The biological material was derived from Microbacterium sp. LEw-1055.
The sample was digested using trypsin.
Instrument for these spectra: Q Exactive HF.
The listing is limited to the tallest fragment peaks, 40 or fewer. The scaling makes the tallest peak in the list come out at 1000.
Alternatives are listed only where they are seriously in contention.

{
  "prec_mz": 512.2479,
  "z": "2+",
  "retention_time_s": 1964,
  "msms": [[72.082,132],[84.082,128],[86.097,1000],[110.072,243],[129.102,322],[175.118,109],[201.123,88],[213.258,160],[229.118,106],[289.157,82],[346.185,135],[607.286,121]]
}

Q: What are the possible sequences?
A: {"IDTSNFGGGR": 0.99}

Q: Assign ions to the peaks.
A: immonium L/I = 86.097, y1 = 175.118, a2 = 201.123, b2 = 229.118, y3 = 289.157, y4 = 346.185, y6 = 607.286